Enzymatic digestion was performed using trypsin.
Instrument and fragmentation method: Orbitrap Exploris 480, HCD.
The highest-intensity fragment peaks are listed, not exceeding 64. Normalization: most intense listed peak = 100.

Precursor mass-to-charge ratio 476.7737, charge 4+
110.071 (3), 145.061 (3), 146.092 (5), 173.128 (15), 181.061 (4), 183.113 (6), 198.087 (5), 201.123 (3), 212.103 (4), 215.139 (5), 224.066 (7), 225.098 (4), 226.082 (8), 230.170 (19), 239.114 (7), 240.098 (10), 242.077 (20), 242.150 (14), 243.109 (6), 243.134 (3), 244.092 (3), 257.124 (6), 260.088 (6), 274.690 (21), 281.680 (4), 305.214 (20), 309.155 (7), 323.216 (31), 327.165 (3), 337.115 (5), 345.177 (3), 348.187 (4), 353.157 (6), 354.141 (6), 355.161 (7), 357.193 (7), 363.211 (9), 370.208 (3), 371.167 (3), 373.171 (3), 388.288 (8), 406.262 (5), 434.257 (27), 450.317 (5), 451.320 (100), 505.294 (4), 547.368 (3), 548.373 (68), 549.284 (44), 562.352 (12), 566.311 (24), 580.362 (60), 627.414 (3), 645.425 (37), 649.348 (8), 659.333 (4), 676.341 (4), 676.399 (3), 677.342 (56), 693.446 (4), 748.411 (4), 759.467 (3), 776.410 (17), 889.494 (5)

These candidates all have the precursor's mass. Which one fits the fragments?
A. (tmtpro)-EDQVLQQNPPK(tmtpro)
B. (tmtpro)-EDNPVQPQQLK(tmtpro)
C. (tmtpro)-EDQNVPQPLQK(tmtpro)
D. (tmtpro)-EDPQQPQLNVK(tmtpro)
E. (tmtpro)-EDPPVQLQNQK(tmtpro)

Answer: A
b and y ion matches: 11 for A, 3 for B, 4 for C, 3 for D and 3 for E.

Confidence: 0.99
Annotation: 212.103 (int NP), 242.150 (int LQ), 243.109 (int QN), 244.092 (int DQ), 257.124 (int QQ), 274.690 (y2++), 305.214 (cleaved tag), 309.155 (int NPP), 323.216 (y3++), 370.208 (int LQQ), 371.167 (int QQN), 406.262 (a1+), 434.257 (b1+), 451.320 (y1+), 548.373 (y2+), 549.284 (b2+), 627.414 (y3-H2O+), 645.425 (y3+), 649.348 (a3+), 659.333 (b3-H2O+), 677.342 (b3+), 748.411 (a4+), 759.467 (y4+), 776.410 (b4+), 889.494 (b5+)